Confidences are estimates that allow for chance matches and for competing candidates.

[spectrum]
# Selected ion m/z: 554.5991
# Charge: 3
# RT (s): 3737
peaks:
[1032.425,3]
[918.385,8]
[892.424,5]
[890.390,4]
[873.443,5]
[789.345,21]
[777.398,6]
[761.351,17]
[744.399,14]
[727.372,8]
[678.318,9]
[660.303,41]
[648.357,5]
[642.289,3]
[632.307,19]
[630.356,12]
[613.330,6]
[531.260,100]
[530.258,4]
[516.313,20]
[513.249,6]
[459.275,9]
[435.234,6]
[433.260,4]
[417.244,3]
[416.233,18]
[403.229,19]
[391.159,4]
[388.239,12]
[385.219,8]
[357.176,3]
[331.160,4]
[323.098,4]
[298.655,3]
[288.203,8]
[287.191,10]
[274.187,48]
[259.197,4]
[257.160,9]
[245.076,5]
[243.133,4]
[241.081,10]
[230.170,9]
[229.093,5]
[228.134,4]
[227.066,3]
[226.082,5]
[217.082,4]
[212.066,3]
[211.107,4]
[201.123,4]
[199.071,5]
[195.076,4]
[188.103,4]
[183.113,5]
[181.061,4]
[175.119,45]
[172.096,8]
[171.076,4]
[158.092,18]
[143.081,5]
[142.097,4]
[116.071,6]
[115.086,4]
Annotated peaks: 158.092: y1-NH3; 175.119: y1; 217.082: internal-ED-CO; 227.066: internal-ED-H2O; 228.134: internal-NL; 229.093: internal-NN; 230.170: intact tag; 243.133: internal-LE; 245.076: internal-ED; 257.160: y2-NH3; 259.197: a1; 274.187: y2; 287.191: b1; 357.176: internal-NLE; 385.219: y3-H2O; 388.239: a2; 403.229: y3; 416.233: b2; 513.249: b3-H2O; 516.313: y4; 531.260: b3; 613.330: y5-NH3; 630.356: y5; 632.307: a4; 642.289: b4-H2O; 660.303: b4; 727.372: y6-NH3; 744.399: y6; 761.351: a5; 789.345: b5; 873.443: y7; 890.390: a6; 918.385: b6; 1032.425: b7
Matches:
* (tmt)-GEDEEENNLEVR, 0.99
Modifications: a TMT 6/10/11-plex tag on the N-terminus | Elemental formula: C64[13C]4H109N18[15N]O29 | Calculated mass: 1660.7743 Da | Precursor mass error: +0.7 ppm | Share of listed intensity explained: 77% | Bond coverage: 11 of 11 | Taxon: Homo sapiens | Neutral mass: 1660.775 Da

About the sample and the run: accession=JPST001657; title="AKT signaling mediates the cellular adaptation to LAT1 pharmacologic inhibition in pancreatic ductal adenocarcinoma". Species: Homo sapiens. The sample: strain: MIA PaCa-2; material: cells. Protease used: trypsin. The instrument in this experiment was Q Exactive.